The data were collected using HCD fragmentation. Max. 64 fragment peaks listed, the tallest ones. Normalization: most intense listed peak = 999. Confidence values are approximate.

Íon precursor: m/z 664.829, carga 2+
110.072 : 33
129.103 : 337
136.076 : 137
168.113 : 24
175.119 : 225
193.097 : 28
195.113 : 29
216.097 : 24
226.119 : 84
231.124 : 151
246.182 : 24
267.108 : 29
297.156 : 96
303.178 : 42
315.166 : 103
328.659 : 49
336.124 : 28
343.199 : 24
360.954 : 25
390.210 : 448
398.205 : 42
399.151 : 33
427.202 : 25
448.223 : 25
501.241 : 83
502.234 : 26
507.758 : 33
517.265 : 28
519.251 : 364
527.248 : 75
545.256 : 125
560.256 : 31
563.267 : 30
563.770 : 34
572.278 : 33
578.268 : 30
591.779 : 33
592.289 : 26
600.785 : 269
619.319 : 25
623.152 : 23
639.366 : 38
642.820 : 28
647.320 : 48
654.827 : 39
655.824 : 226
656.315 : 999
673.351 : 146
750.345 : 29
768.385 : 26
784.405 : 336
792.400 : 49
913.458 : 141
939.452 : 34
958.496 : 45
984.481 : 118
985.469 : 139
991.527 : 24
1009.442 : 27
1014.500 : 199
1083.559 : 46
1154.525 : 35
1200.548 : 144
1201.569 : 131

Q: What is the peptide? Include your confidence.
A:
1) KGETEKHESQR (0.99)

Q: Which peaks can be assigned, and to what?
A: y5 at 656.315; y3 at 390.210; y4 at 519.251; y6 at 784.405; y10++ at 600.785; prec-H2O++ at 655.824; y1 at 175.119; y8 at 1014.500; b6 at 673.351; y10 at 1200.548; y7 at 913.458; b5 at 545.256; b3 at 315.166; b3-H2O at 297.156; y4-H2O at 501.241; b5-H2O at 527.248; b7-H2O at 792.400; y5++ at 328.659; y2 at 303.178; b4-H2O at 398.205; y9-H2O++ M+1 at 563.770; b8 at 939.452; y10-H2O++ at 591.779; y8++ at 507.758; y9++ at 572.278; Imm-H at 110.072; y9-H2O++ at 563.267; HE internal at 267.108; a5 at 517.265; y7-H2O++ at 448.223; b2-H2O at 168.113; SQ internal at 216.097

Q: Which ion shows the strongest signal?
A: m/z 656.315 represents y5, namely the last 5 residues (HESQR), charge 1+.